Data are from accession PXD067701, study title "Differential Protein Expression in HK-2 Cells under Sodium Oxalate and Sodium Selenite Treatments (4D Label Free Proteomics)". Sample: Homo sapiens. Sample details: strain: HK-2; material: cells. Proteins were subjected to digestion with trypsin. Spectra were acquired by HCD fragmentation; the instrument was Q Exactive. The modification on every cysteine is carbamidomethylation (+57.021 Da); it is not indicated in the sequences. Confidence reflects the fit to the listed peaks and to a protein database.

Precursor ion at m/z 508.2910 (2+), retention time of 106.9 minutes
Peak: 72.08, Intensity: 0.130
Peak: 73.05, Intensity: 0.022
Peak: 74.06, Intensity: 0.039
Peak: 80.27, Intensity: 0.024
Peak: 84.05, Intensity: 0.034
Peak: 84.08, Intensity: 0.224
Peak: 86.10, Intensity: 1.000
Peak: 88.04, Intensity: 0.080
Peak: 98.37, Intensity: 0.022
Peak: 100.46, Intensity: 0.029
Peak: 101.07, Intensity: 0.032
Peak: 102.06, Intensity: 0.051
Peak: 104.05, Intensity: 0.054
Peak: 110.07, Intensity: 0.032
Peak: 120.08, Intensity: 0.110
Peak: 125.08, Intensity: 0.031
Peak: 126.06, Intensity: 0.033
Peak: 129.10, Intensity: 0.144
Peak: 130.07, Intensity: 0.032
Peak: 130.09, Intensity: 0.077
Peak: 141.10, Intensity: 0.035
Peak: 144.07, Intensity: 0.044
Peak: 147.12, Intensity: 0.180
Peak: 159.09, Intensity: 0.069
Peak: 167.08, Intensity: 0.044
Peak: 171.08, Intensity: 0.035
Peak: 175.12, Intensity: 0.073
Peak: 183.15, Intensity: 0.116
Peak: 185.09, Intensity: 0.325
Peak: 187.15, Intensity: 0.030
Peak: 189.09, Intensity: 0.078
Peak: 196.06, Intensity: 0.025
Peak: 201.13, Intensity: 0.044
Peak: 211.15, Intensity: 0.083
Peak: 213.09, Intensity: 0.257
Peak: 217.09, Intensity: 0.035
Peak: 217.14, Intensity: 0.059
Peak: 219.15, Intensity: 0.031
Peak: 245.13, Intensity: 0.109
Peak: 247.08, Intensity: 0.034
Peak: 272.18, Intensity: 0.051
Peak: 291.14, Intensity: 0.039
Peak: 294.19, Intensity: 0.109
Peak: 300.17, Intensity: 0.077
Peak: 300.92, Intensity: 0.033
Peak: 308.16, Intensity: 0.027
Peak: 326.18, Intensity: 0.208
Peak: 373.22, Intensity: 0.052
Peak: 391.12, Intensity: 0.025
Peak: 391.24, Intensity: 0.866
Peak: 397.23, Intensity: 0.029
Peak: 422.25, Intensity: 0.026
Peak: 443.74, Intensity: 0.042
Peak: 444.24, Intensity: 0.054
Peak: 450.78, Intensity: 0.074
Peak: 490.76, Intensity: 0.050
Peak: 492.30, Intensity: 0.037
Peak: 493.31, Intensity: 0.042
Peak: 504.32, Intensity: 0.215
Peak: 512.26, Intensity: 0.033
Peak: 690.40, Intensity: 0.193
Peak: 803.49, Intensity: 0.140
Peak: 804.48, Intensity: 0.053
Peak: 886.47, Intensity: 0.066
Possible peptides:
1. DPLWIPFK, probability 99%
PTMs: none
Precursor mass error: +13.4 ppm
Backbone bonds with an ion: 7 of 7
Precursor neutral mass: 1014.567 Da
Peak labels:
Peak: 72.08, Intensity: 0.130 ?
Peak: 73.05, Intensity: 0.022 ?
Peak: 74.06, Intensity: 0.039 ?
Peak: 80.27, Intensity: 0.024 ?
Peak: 84.05, Intensity: 0.034 ?
Peak: 84.08, Intensity: 0.224 immonium K-17
Peak: 86.10, Intensity: 1.000 immonium L/I
Peak: 88.04, Intensity: 0.080 a1
Peak: 98.37, Intensity: 0.022 ?
Peak: 100.46, Intensity: 0.029 ?
Peak: 101.07, Intensity: 0.032 ?
Peak: 102.06, Intensity: 0.051 ?
Peak: 104.05, Intensity: 0.054 ?
Peak: 110.07, Intensity: 0.032 ?
Peak: 120.08, Intensity: 0.110 immonium F
Peak: 125.08, Intensity: 0.031 ?
Peak: 126.06, Intensity: 0.033 ?
Peak: 129.10, Intensity: 0.144 y1-18
Peak: 130.07, Intensity: 0.032 ?
Peak: 130.09, Intensity: 0.077 y1-17
Peak: 141.10, Intensity: 0.035 ?
Peak: 144.07, Intensity: 0.044 ?
Peak: 147.12, Intensity: 0.180 y1
Peak: 159.09, Intensity: 0.069 immonium W
Peak: 167.08, Intensity: 0.044 ?
Peak: 171.08, Intensity: 0.035 ?
Peak: 175.12, Intensity: 0.073 ?
Peak: 183.15, Intensity: 0.116 int(PL-28)
Peak: 185.09, Intensity: 0.325 a2
Peak: 187.15, Intensity: 0.030 ?
Peak: 189.09, Intensity: 0.078 ?
Peak: 196.06, Intensity: 0.025 ?
Peak: 201.13, Intensity: 0.044 ?
Peak: 211.15, Intensity: 0.083 int(PL)
Peak: 213.09, Intensity: 0.257 b2
Peak: 217.09, Intensity: 0.035 ?
Peak: 217.14, Intensity: 0.059 int(PF-28)
Peak: 219.15, Intensity: 0.031 ?
Peak: 245.13, Intensity: 0.109 int(PF)
Peak: 247.08, Intensity: 0.034 ?
Peak: 272.18, Intensity: 0.051 int(LW-28)
Peak: 291.14, Intensity: 0.039 ?
Peak: 294.19, Intensity: 0.109 y2
Peak: 300.17, Intensity: 0.077 int(LW)
Peak: 300.92, Intensity: 0.033 ?
Peak: 308.16, Intensity: 0.027 b3-18
Peak: 326.18, Intensity: 0.208 b3
Peak: 373.22, Intensity: 0.052 ?
Peak: 391.12, Intensity: 0.025 ?
Peak: 391.24, Intensity: 0.866 y3
Peak: 397.23, Intensity: 0.029 int(PLW)
Peak: 422.25, Intensity: 0.026 ?
Peak: 443.74, Intensity: 0.042 ?
Peak: 444.24, Intensity: 0.054 ?
Peak: 450.78, Intensity: 0.074 y7^2
Peak: 490.76, Intensity: 0.050 ?
Peak: 492.30, Intensity: 0.037 ?
Peak: 493.31, Intensity: 0.042 ?
Peak: 504.32, Intensity: 0.215 y4
Peak: 512.26, Intensity: 0.033 b4
Peak: 690.40, Intensity: 0.193 y5
Peak: 803.49, Intensity: 0.140 y6
Peak: 804.48, Intensity: 0.053 ?
Peak: 886.47, Intensity: 0.066 ?